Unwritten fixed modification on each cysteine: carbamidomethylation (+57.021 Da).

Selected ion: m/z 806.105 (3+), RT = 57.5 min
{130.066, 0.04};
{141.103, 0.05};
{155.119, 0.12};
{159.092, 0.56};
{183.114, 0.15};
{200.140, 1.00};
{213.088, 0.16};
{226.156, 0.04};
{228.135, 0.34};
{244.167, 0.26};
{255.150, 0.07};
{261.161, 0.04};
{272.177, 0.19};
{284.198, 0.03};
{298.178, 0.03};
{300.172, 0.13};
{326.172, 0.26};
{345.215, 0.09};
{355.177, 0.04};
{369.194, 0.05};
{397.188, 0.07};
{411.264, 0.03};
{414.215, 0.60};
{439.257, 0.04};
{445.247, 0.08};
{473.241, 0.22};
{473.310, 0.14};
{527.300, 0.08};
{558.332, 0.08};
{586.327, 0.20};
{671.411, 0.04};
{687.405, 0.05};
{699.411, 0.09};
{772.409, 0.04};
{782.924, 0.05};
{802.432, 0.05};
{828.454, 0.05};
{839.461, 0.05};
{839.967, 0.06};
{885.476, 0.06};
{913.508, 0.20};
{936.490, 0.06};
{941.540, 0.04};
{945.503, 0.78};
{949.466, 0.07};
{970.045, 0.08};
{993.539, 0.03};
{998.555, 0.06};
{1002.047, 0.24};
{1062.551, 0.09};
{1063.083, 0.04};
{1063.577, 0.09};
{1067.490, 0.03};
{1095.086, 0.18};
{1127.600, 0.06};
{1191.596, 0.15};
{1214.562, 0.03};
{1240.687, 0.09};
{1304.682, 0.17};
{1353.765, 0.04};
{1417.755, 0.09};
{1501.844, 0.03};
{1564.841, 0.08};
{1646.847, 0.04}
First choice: NLWLPDIFIIELM[Oxidation]DVDKTPK [0.99]
Elemental formula: C113H178N24O32S; Source protein: 5-hydroxytryptamine receptor 3E (HTR3E, A5X5Y0); Protein positions: 119-138; Species: Homo sapiens; Neutral mass: 2415.293 Da; Order not shown by the fragments: N1-L2, P5-D6, V15-D16, P19-K20
Fragment matches: 159.092 Imm-W, 200.140 a2, 213.088 int PD, 226.156 y2-H2O, 228.135 b2, 244.167 y2, 261.161 int IF, 272.177 int LW-CO, 300.172 int LW, 326.172 int LPD, 345.215 y3, 397.188 b3-NH3, 414.215 b3, 439.257 int LPDI, 473.241 int PDIF, 473.310 y4, 527.300 b4, 586.327 int PDIFI, 687.405 y6, 699.411 int PDIFII, 782.924 y13(2+), 802.432 y7, 839.461 y14(2+), 839.967 y14(2+) isotope, 885.476 y8-CH4SO, 913.508 y16-CH4SO(2+), 936.490 y16-H2O(2+), 945.503 y16(2+), 949.466 y8, 970.045 y17-CH4SO(2+), 993.539 y17-NH3(2+), 998.555 y9-CH4SO, 1002.047 y17(2+), 1062.551 y9, 1063.083 y18-CH4SO(2+), 1063.577 y18-CH4SO(2+) isotope, 1095.086 y18(2+), 1127.600 y10-CH4SO, 1191.596 y10, 1240.687 y11-CH4SO, 1304.682 y11, 1353.765 y12-CH4SO, 1417.755 y12, 1564.841 y13

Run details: Source species: Homo sapiens. Protease used: trypsin. Dissociation method: HCD.